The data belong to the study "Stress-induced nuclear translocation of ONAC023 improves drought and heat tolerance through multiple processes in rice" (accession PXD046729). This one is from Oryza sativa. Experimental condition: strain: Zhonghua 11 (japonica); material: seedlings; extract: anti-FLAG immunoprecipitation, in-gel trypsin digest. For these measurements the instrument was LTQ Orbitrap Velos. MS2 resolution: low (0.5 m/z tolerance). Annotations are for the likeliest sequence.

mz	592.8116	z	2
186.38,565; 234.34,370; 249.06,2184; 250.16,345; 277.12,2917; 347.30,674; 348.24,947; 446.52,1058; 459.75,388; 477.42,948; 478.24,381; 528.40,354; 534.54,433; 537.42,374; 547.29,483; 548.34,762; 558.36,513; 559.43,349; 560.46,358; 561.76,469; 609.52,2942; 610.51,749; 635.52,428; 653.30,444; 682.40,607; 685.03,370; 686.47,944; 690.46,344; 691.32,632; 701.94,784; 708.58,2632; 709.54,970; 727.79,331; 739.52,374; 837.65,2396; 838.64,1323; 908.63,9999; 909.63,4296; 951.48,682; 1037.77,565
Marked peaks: y3 +K(ac)EK = 446.52; y6 +VYE = 837.65; y8 +LS = 1037.77; b3 +FLS = 348.24; b5 +VY = 610.51; b6 +E = 739.52; y4-NH3 = 558.36; y6 M+1 = 838.64
Peptide: FLSVYEK(ac)EK 60% / FLSVYEKEK(ac) 30%
Measured neutral mass: 1183.609 Da